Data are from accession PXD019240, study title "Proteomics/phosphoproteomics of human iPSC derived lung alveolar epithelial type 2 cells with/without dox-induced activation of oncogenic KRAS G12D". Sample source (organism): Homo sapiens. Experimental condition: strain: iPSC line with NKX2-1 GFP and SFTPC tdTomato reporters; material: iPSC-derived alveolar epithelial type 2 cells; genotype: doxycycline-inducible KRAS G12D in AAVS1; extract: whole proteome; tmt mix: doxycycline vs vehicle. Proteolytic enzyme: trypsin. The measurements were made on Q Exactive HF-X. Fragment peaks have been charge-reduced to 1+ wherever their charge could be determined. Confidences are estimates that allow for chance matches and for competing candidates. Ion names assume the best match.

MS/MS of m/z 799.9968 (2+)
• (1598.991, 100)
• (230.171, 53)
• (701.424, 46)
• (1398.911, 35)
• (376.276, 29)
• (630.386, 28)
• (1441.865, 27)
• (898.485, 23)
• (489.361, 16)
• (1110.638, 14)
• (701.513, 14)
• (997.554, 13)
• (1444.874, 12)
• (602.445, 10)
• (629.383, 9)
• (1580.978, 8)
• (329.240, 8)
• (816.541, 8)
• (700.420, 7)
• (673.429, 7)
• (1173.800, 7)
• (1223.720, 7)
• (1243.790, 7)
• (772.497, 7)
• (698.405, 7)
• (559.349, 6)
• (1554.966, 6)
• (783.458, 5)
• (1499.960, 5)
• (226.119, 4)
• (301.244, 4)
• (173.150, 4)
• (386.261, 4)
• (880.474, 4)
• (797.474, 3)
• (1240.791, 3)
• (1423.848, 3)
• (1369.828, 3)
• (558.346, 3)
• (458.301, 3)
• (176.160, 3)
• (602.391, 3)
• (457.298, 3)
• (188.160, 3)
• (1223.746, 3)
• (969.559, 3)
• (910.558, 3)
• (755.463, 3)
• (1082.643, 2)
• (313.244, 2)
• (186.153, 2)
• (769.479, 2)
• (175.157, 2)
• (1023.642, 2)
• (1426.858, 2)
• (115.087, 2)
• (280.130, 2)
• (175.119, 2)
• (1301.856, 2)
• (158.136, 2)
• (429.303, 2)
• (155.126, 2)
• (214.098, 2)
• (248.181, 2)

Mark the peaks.
tag ion 230.171
b3-H2O 280.130
y1 376.276
y2 489.361
y3 602.445
PQK[TMT6plex]D internal 698.405
QK[TMT6plex]DV internal 700.420
y4 701.513
a5 755.463
b5 783.458
PQK[TMT6plex]DV internal 797.474
y5 816.541
b6-H2O 880.474
b6 898.485
PQK[TMT6plex]DVI internal 910.558
a7 969.559
b7 997.554
a8 1082.643
b8 1110.638
y6 1173.800
b9 1223.720
y7 1301.856
y8 1398.911
y9 1499.960
prec 1598.991

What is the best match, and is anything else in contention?
[Acetyl]-GTPQK[TMT6plex]DVIIK[TMT6plex]
Reliability: 0.99

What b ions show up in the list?
b5, b6, b7, b8 and b9.

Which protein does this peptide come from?
Geranylgeranyl transferase type-2 subunit beta (RABGGTB, P53611), residues 2 to 11.

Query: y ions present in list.
y1, y2, y3, y4, y5, y6, y7, y8 and y9.